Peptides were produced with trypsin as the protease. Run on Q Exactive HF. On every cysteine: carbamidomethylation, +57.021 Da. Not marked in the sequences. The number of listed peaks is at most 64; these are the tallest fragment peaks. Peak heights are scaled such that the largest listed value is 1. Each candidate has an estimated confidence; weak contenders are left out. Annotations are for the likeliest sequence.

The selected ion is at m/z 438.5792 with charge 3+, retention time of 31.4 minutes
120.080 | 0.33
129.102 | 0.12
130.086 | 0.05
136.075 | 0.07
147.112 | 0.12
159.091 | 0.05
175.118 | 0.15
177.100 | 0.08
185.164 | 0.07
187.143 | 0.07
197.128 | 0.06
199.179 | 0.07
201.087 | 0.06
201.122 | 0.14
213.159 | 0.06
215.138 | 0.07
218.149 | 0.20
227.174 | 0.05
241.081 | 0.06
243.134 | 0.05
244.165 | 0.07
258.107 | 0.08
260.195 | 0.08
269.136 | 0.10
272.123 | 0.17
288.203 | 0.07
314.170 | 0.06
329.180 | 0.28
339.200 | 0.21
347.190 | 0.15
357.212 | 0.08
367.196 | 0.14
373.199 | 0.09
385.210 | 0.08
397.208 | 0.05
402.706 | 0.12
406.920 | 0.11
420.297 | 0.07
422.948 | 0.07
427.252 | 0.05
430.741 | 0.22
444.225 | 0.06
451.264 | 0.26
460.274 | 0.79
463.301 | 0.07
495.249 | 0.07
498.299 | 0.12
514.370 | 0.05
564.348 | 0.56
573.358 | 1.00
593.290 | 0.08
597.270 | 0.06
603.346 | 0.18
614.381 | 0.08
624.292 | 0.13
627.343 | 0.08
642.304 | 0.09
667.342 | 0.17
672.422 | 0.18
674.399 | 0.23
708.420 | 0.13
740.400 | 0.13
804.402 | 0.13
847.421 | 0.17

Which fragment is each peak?
147.112 is y1 +K, 218.149 is y2 +A, 347.190 is y3 +E, 460.274 is y4 +I, 573.358 is y5 +I, 672.422 is y6 +V, 201.087 is b2 +EA, 272.123 is b3 +A, 385.210 is b4 +I, 642.304 is b6 +QE, 129.102 is y1-18, 130.086 is y1-17, 201.122 is y2-17, 329.180 is y3-18, 367.196 is b4-18, 495.249 is b5-18, 624.292 is b6-18, 357.212 is a4, 185.164 is int(VI-28), 199.179 is int(II-28), 213.159 is int(VI), 215.138 is int(IE-28), 227.174 is int(II), 243.134 is int(IE), 258.107 is int(QE), 314.170 is int(IEA), 427.252 is int(IIEA)

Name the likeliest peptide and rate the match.
EAAIQEVIIEAK (firm, 99%)

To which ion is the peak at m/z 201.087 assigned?
The m/z 201.087 peak is b2, meaning the first 2 residues (EA), charge 1+.